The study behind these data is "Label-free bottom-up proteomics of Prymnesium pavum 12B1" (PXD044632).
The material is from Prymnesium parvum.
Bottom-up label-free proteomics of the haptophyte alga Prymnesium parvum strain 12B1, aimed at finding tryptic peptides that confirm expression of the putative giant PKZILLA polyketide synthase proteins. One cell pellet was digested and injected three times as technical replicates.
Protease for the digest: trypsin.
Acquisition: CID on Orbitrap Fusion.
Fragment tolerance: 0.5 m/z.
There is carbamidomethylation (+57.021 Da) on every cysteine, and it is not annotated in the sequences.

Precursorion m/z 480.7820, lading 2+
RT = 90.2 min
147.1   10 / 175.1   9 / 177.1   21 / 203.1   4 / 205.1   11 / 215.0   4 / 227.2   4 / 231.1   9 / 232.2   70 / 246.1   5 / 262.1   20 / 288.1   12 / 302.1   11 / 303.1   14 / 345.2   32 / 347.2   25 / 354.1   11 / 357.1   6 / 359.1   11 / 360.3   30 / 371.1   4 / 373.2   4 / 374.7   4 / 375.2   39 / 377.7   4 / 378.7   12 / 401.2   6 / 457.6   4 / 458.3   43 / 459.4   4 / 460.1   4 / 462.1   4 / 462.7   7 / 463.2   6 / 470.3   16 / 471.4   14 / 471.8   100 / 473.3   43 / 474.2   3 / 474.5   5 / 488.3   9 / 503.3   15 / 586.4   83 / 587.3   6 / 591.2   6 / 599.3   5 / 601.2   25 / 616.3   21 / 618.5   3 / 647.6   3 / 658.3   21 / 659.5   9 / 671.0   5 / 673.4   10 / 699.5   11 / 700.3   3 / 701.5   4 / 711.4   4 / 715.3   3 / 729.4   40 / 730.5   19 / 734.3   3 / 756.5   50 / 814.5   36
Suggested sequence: GFGLQLIGR (confidence 99%)
PTMs: none
Formula: C44H73N13O11
Monoisotopic mass: 959.5553 Da
Error: -6.0 ppm
Bonds covered: 7 of 8
Protein: Protein kinase domain-containing protein (AB1Y20_014837, A0AB34JYM4)
Protein positions: 797-805
Species: Prymnesium parvum
Assigned peaks: 175.1 (y1), 177.1 (a2), 205.1 (b2), 232.2 (y2), 262.1 (b3), 345.2 (y3), 347.2 (a4), 357.1 (b4-H2O), 375.2 (b4), 378.7 (y7(2+)), 458.3 (y4), 459.4 (y4 M+1), 471.8 (p-H2O(2+)), 503.3 (b5), 586.4 (y5), 587.3 (y5 M+1), 599.3 (b6-NH3), 616.3 (b6), 699.5 (y6), 700.3 (y6 M+1), 711.4 (b7-H2O), 729.4 (b7), 730.5 (b7 M+1), 756.5 (y7)